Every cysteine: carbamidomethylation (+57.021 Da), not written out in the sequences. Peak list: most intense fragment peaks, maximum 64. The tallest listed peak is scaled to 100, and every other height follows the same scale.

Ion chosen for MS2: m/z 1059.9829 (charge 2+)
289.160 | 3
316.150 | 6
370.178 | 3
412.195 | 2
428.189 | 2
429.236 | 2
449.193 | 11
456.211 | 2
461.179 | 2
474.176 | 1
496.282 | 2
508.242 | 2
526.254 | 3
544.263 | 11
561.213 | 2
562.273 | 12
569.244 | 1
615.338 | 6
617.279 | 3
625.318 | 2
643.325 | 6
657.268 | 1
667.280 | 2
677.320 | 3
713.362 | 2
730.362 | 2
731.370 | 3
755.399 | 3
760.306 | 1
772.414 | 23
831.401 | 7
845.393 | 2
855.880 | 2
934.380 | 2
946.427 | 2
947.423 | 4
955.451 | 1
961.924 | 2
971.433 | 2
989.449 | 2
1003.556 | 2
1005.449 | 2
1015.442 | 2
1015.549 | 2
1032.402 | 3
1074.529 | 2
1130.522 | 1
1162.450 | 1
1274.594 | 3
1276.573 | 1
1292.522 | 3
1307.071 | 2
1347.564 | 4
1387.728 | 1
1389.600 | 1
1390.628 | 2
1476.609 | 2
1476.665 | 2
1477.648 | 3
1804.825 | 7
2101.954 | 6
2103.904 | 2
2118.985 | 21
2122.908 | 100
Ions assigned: 289.160 is y2, 449.193 is y3, 562.273 is y4, 772.414 is y6, 1130.522 is y9, 1274.594 is y11, 1389.600 is y12, 1476.665 is y13, 316.150 is b3, 429.236 is b4, 544.263 is b5, 643.325 is b6, 730.362 is b7, 845.393 is b8, 989.449 is b10, 1347.564 is b13, 755.399 is y6-NH3, 526.254 is b5-H2O, 625.318 is b6-H2O, 971.433 is b10-H2O, 615.338 is a6
Peptide candidates:
1. SVELDVSDGSDNEPILCNR - 0.99
Calculated mass: 2117.9535 Da | Bond coverage: 11 of 18 | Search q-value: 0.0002 | Source protein: Inactive phospholipase C-like protein 1 (PLCL1, Q15111) | Order not shown by the fragments: S1-E3, G9-S10, D11-E13, P14-I15, N18-R19

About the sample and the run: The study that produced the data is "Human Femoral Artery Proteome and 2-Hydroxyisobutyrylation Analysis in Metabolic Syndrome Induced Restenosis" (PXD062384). The biological source of the sample is Homo sapiens. The digest was prepared with trypsin. Mass spectrometer: timsTOF Pro. Processing: isotope clusters collapsed and converted to charge 1; other peaks left as measured.